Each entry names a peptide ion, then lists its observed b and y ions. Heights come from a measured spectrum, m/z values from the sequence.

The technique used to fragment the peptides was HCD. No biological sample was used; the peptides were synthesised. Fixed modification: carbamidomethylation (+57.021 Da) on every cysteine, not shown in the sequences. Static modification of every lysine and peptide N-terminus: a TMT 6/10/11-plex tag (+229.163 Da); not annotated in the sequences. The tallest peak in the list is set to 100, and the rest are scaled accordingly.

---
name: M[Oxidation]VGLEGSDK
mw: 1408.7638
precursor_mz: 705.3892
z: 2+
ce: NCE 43
m_z: [376.276, 377.206, 476.274, 491.303, 533.295, 578.335, 635.356, 646.380, 764.399, 877.483, 934.504, 1033.573]
height: [100, 23, 3, 16, 4, 10, 39, 1, 15, 9, 20, 13]
annotation: ["y1", "b1", "b2", "y2", "b3", "y3", "y4", "b4", "y5", "y6", "y7", "y8"]

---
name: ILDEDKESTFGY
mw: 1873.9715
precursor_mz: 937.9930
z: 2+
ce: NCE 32
m_z: [182.081, 239.103, 343.254, 386.171, 456.338, 571.365, 586.850, 651.371, 694.887, 700.408, 745.411, 815.435, 818.945, 847.456, 1060.551, 1172.693, 1175.578, 1301.735, 1304.621, 1419.648, 1532.732]
height: [3, 3, 70, 3, 30, 100, 13, 55, 37, 19, 60, 94, 52, 61, 79, 3, 18, 7, 48, 32, 49]
annotation: ["y1", "y2", "b1", "y3", "b2", "b3", "b6(2+)", "b7(2+)", "b8(2+)", "b4", "b9(2+)", "b5", "b10(2+)", "b11(2+)", "y7", "b6", "y8", "b7", "y9", "y10", "y11"]

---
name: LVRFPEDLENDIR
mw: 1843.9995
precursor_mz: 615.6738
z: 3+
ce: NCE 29
m_z: [175.119, 288.203, 299.716, 343.254, 373.250, 442.323, 486.297, 517.273, 543.811, 600.353, 646.315, 664.874, 721.896, 759.400, 779.409, 835.951, 874.427, 1003.469, 1100.522, 1403.691]
height: [7, 66, 4, 2, 1, 1, 3, 2, 24, 2, 2, 6, 4, 7, 100, 2, 3, 1, 2, 1]
annotation: ["y1", "y2", "b3(2+)", "b1", "b4(2+)", "b2", "b6(2+)", "y4", "b7(2+)", "b8(2+)", "y5", "b9(2+)", "b10(2+)", "y6", "b11(2+)", "b12(2+)", "y7", "y8", "y9", "y11"]

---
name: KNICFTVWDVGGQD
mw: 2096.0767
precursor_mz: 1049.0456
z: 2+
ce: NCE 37
m_z: [134.045, 262.103, 319.125, 376.146, 475.215, 587.428, 661.389, 701.471, 754.428, 811.942, 814.555, 861.476, 889.987, 918.498, 974.586, 1121.654, 1222.702, 1321.770, 1622.876]
height: [4, 10, 3, 4, 5, 22, 62, 25, 7, 100, 16, 3, 3, 3, 15, 16, 29, 12, 7]
annotation: ["y1", "y2", "y3", "y4", "y5", "b1", "b7(2+)", "b2", "b8(2+)", "b9(2+)", "b3", "b10(2+)", "b11(2+)", "b12(2+)", "b4", "b5", "b6", "b7", "b9"]

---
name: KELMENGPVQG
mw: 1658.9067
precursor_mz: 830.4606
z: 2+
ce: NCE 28
m_z: [204.098, 400.219, 457.241, 545.323, 571.283, 587.428, 602.344, 630.855, 679.381, 716.471, 728.915, 792.945, 829.555, 960.595, 1089.638, 1203.681, 1260.702, 1456.823]
height: [14, 10, 7, 8, 3, 7, 13, 45, 52, 5, 100, 87, 5, 5, 7, 9, 8, 4]
annotation: ["y2", "y4", "y5", "b5(2+)", "y6", "b1", "b6(2+)", "b7(2+)", "b8(2+)", "b2", "b9(2+)", "b10(2+)", "b3", "b4", "b5", "b6", "b7", "b9"]

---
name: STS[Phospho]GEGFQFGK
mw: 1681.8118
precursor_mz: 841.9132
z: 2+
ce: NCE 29
m_z: [317.202, 376.276, 418.250, 433.297, 580.366, 708.424, 828.334, 855.493, 912.514, 975.402, 1098.578]
height: [53, 100, 43, 100, 95, 44, 10, 19, 94, 8, 99]
annotation: ["b1", "y1", "b2", "y2", "y3", "y4", "b6", "y5", "y6", "b7", "y8"]

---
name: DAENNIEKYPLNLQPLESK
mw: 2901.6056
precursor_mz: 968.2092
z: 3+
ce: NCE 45
m_z: [345.197, 376.276, 416.234, 463.308, 545.277, 592.350, 659.320, 686.877, 705.434, 768.409, 773.363, 802.487, 816.935, 873.477, 886.447, 1015.489, 1043.630, 1157.673, 1367.810, 1372.747]
height: [86, 46, 35, 73, 49, 39, 46, 49, 17, 22, 100, 95, 5, 5, 39, 55, 5, 2, 2, 7]
annotation: ["b1", "y1", "b2", "y2", "b3", "y3", "b4", "b8(2+)", "y4", "b9(2+)", "b5", "y5", "b10(2+)", "b11(2+)", "b6", "b7", "y7", "y8", "y10", "b8"]